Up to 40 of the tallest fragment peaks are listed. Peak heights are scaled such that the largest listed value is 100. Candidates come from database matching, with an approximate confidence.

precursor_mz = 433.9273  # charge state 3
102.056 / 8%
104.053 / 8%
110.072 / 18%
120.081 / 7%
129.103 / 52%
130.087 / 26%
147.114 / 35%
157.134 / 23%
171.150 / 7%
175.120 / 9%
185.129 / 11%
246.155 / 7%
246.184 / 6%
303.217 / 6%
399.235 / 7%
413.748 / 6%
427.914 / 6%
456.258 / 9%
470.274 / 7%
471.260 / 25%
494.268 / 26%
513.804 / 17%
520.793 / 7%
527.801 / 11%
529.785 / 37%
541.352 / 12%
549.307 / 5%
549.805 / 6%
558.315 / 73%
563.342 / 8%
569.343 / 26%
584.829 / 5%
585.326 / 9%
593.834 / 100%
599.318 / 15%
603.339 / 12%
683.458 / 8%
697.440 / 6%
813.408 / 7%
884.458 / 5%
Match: IREGLKEDIVK
Probability correct: 0.99
Mods: none
Error: +3.3 ppm
Share of listed intensity explained: 37%
Cleavages seen: 8 of 10
Protein match: Hydroxylamine reductase (hcp, A0A8S0W699)
Protein's organism: Acididesulfobacillus acetoxydans
Order not shown by the fragments: I1-E3
Marked peaks: imm. E = 102.056, y1-H2O = 129.103, y1-NH3 = 130.087, y1 = 147.114, y2 = 246.184, b3 = 399.235, b7²⁺ = 413.748, b4 = 456.258, b8²⁺ = 471.260, b9²⁺ = 527.801, a5 = 541.352, b5 = 569.343, y5-H2O = 585.326, y5 = 603.339, b6 = 697.440

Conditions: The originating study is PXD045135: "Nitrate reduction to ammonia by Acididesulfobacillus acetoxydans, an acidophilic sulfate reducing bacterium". Biological source: Acididesulfobacillus acetoxydans. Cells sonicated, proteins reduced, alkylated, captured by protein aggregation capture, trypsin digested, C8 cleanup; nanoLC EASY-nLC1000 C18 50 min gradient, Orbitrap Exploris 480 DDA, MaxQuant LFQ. Conditions of this sample: strain: DSM 29876; material: cells; medium: anoxic basal medium with glycerol and yeast extract; time: mid-exponential phase; treatment: nitrate as electron acceptor (20 mM nitrate). Protease used: trypsin. These are HCD spectra acquired on Orbitrap Exploris 480.